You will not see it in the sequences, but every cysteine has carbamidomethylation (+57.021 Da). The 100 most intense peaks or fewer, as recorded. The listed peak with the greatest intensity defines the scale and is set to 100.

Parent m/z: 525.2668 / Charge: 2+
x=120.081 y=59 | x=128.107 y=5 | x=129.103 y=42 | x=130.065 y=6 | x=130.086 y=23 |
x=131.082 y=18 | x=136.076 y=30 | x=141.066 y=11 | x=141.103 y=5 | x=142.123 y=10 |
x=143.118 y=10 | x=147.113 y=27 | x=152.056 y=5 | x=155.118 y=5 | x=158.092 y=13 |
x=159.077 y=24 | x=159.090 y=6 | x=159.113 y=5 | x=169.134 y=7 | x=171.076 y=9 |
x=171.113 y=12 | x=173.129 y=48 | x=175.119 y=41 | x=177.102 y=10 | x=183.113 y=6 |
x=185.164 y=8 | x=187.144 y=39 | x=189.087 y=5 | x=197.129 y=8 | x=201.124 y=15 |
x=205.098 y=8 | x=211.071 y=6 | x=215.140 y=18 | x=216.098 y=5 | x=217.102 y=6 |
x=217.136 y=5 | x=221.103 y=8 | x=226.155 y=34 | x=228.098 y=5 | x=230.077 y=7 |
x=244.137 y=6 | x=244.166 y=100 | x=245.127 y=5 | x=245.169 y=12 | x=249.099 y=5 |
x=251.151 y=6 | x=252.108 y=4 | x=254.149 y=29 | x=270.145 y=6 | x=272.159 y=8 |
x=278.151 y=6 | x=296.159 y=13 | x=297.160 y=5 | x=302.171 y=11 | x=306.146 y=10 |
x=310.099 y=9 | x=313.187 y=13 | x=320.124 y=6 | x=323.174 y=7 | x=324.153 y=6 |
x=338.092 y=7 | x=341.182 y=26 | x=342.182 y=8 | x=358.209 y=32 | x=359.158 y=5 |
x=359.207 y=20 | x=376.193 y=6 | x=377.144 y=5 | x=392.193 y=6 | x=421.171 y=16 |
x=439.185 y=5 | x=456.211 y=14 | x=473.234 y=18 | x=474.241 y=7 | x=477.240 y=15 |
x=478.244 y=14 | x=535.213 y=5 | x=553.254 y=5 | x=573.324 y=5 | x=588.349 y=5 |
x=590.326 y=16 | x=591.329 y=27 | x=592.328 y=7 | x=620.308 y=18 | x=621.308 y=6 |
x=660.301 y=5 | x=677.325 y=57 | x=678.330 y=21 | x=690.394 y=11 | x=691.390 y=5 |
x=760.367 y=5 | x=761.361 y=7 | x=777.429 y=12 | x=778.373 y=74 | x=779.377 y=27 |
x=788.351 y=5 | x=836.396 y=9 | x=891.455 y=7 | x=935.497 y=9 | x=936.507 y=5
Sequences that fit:
* ASITGFDNPK - 99%
Monoisotopic mass: 1048.5189 Da | Error: +0.1 ppm | Bond coverage: 8 of 9 | Measured neutral mass: 1048.519 Da | Termini: one end was not made by the enzyme
Matched peaks: 120.081: immonium F | 129.103: y1-H2O | 130.086: y1-NH3 | 131.082: a2 | 141.066: b2-H2O | 147.113: y1 | 159.077: b2 | 173.129: int SI-CO | 177.102: int GF-CO | 183.113: int SI-H2O | 187.144: int IT-CO | 197.129: int IT-H2O | 201.124: int SI | 205.098: int GF | 215.140: int IT | 226.155: y2-H2O | 230.077: int DN | 244.166: y2 | 245.169: y2 13C | 254.149: b3-H2O | 272.159: b3 | 302.171: int SIT | 306.146: int TGF | 320.124: int GFD | 341.182: y3-NH3 | 342.182: y3-NH3 13C | 358.209: y3 | 377.144: int FDN | 421.171: int TGFD | 456.211: y4-NH3 | 473.234: y4 | 474.241: y4 13C | 620.308: y5 | 621.308: y5 13C | 660.301: y6-NH3 | 677.325: y6 | 678.330: y6 13C | 760.367: y7-H2O | 778.373: y7 | 779.377: y7 13C | 788.351: b8-H2O | 891.455: y8

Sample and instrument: The study's record names Candida albicans and Proteus mirabilis HI4320. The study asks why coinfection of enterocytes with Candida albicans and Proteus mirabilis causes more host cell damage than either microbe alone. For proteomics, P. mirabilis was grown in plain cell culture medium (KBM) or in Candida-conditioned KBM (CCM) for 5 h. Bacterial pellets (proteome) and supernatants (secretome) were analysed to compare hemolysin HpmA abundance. Cleaved with trypsin. Acquisition was done on Q Exactive HF.